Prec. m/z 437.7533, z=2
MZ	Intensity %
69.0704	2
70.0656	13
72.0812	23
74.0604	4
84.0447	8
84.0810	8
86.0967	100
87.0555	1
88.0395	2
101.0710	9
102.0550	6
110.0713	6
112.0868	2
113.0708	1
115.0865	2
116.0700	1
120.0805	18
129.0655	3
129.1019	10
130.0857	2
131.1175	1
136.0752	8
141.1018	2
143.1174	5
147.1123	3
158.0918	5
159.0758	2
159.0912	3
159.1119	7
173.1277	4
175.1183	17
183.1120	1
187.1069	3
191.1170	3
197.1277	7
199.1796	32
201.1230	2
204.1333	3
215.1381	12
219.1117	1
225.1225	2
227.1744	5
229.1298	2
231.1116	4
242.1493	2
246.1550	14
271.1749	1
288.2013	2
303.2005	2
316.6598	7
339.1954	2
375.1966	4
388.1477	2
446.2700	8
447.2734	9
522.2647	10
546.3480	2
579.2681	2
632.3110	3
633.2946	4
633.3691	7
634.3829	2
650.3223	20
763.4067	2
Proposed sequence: EISVSALR
Match probability: 90%
Precursor mass error: +0.1 ppm; Share of listed intensity explained: 41%; Bond coverage: 3 of 7; Protein's organism: Phaeodactylum tricornutum; Precursor neutral mass: 873.492 Da; Order taken from the database: E1-V4, S5-A6
Assigned peaks:
mz,ion
175.12,y1
288.20,y2
446.27,y4
158.09,y1-NH3
271.17,y2-NH3
225.12,b2-H2O
102.06,a1
215.14,a2
72.08,imm V
84.04,imm E-H2O
86.10,imm L/I
112.09,imm R-NH3

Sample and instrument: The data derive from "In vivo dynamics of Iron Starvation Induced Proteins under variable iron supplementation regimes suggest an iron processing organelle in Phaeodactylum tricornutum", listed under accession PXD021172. Species sampled: Phaeodactylum tricornutum. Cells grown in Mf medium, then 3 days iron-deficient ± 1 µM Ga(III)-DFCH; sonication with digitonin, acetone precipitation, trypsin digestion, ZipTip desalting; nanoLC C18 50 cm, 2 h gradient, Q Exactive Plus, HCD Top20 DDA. Recorded for this sample: material: cells. Cleavage enzyme: trypsin. MS used: Q Exactive Plus.